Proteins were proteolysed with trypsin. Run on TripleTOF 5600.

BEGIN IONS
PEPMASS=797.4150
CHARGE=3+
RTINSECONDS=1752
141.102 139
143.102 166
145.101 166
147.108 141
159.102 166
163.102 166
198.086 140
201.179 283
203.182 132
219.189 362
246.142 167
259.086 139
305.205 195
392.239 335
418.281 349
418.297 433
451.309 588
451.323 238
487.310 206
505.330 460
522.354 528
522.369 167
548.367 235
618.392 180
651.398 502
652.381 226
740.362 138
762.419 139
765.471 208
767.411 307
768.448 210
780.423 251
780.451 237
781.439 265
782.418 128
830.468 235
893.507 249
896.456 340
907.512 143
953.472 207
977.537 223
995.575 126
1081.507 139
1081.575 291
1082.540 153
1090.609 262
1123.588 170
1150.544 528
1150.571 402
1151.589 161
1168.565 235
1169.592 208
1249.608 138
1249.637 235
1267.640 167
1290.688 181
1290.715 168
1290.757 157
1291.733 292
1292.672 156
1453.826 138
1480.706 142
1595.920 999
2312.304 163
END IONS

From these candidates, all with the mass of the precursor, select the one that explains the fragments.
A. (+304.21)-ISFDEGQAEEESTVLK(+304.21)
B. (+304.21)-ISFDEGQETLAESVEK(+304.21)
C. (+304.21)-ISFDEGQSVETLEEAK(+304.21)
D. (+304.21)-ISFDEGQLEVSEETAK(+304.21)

C
Matched ions (b and y): 6 for A, 6 for B, 12 for C and 7 for D.

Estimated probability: 99%
Peak annotations:
m/z 418.297: b1+
m/z 451.323: y1+
m/z 487.310: b2-H2O+
m/z 505.330: b2+
m/z 522.354: y2+
m/z 651.398: y3+
m/z 762.419: y4-H2O+
m/z 767.411: b4+
m/z 780.451: y4+
m/z 893.507: y5+
m/z 896.456: b5+
m/z 953.472: b6+
m/z 977.537: y6-NH3+
m/z 1150.571: b8-H2O+
m/z 1168.565: b8+
m/z 1249.637: b9-H2O+
m/z 1267.640: b9+
m/z 1292.672: y9-NH3+
m/z 1480.706: b11-NH3+